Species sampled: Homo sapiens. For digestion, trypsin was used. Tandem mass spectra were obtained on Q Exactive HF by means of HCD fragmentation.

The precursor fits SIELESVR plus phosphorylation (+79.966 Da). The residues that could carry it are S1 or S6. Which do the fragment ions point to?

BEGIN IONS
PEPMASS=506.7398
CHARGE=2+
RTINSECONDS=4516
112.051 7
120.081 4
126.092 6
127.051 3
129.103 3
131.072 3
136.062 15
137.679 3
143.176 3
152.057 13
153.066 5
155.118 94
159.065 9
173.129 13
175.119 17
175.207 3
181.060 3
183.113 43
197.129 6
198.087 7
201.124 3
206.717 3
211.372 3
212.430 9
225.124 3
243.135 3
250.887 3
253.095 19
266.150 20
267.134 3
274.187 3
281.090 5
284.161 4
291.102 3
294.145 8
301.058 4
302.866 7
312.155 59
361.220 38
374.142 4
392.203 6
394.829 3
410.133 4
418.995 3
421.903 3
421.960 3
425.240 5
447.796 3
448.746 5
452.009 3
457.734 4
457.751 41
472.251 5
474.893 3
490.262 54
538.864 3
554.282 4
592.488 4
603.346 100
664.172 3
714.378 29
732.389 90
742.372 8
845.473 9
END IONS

S1 is the site: S[Phospho]IELESVR. The modification must be on S1, not on S6, to fit y4 at 490.262, y5 at 603.346 and y6 at 732.389.

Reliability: 0.99
Annotated peaks:
- y5, 603.346
- y6, 732.389
- b3-H3PO4, 312.155
- y4, 490.262
- b2-H3PO4, 183.113
- precursor-H3PO4^2, 457.751
- y3, 361.220
- y6-H2O, 714.378
- a2, 253.095
- y1, 175.119
- y7, 845.473
- b2, 281.090
- y4-H2O, 472.251
- b4-H3PO4, 425.240
- b3, 410.133
- b5-H3PO4, 554.282
- y2, 274.187
- IE-H2O internal, 225.124
- IE internal, 243.135